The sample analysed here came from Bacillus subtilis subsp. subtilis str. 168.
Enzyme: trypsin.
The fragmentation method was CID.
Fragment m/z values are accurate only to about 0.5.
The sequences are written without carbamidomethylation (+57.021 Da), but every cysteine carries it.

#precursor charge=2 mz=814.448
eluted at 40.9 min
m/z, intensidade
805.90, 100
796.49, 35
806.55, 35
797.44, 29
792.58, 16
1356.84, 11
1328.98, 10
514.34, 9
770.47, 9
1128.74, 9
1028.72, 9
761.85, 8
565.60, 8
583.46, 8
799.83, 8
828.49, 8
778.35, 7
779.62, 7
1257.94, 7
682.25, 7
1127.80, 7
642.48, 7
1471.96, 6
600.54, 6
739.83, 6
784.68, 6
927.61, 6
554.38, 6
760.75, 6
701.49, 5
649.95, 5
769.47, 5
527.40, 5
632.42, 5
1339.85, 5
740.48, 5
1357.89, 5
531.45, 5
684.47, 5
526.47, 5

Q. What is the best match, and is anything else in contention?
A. RSGSIVTVGSNAAGVPR
ID confidence: secure

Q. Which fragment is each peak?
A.
y9	828.49
y11	1028.72
y12	1127.80
y16	1471.96
b6	600.54
b7	701.49
b12^2	565.60
b14	1257.94
b15	1356.84
b6-NH3	583.46
b15-NH3	1339.85
precursor-H2O^2	805.90
b15 M+1	1357.89

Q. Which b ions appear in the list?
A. b6, b7, b12, b14 and b15.

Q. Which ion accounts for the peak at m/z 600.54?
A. m/z: 600.54 | Ion: b6 | Description: the first 6 residues (RSGSIV), charge 1+